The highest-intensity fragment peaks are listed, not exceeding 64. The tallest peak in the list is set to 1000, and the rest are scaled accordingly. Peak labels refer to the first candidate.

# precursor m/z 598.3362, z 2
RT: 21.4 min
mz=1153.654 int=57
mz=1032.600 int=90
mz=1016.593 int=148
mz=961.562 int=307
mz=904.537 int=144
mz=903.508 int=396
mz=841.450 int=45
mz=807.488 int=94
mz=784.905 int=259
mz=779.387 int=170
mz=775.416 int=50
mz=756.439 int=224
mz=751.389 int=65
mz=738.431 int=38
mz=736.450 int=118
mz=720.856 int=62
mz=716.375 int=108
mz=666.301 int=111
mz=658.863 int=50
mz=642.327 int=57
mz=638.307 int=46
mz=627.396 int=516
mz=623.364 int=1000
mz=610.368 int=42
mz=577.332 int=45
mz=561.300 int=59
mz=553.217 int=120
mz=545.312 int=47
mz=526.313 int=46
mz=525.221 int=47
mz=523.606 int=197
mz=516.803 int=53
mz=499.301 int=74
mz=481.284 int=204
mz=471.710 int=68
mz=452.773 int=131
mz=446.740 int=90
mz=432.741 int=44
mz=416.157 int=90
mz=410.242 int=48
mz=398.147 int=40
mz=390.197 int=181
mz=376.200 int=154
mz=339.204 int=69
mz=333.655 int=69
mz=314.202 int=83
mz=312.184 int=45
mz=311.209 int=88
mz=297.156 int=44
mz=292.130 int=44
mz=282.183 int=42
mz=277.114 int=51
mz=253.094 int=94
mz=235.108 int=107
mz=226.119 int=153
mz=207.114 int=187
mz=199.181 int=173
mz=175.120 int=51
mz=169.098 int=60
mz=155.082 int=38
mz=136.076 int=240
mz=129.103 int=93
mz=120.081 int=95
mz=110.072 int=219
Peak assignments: y1+ 175.120, y4+ 526.313, y5+ 623.364, y5++ 312.184, y6+ 736.450, y7+ 807.488, y8+ 904.537, y8++ 452.773, y9+ 961.562, y9++ 481.284, y10+ 1032.600, y10++ 516.803, b2+ 235.108, b3+ 292.130, a2+ 207.114, AGP internal 226.119, PAL internal 282.183, AGPA internal 297.156, GPAL internal 339.204, immonium H 110.072, immonium Y 136.076
Match: YAGPALPHITR - 99%
Error: +5.8 ppm; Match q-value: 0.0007; Precursor neutral mass: 1194.658 Da; Termini: one end was not made by the enzyme; Order not shown by the fragments: H8-T10

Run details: The biological source of the sample is Desulfofundulus sp. TPOSR. Sample conditions: strain: TPOSR (DSM 110707); genome: GCF_011393055.1; material: cells; treatment: lactate (20 mM) as electron donor; time: mid-exponential phase. The digesting enzyme was trypsin. MS2 spectra: HCD, acquired on Orbitrap Exploris 480.